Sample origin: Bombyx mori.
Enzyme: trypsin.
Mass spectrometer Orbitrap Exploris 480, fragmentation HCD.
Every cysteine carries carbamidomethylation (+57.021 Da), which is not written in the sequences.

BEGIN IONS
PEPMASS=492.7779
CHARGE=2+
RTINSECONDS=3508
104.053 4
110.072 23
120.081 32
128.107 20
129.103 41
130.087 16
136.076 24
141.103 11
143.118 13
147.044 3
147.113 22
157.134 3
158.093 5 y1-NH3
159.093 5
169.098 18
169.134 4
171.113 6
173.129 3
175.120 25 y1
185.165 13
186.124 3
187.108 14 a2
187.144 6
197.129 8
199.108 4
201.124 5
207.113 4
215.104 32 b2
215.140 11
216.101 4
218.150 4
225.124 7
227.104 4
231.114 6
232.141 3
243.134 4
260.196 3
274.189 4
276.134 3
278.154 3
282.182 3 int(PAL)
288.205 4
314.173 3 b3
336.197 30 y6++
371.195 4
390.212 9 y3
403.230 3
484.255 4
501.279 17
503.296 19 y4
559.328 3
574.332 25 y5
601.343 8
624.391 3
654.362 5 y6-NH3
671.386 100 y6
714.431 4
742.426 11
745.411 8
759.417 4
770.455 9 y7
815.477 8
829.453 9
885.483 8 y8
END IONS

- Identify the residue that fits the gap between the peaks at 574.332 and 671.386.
  Gap: 97.054 | Match: proline (P) | Residue mass: 97.053

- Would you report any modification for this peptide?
  No, none to report.

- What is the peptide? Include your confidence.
  1. VDVPALSQR [0.99]

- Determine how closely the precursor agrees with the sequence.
  That is an error of +1.3 ppm, since the calculated m/z is 492.7773.

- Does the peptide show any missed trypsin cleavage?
  No site was missed.

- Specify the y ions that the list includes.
  y1, y3, y4, y5, y6, y7 and y8.

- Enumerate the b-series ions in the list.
  b2 and b3.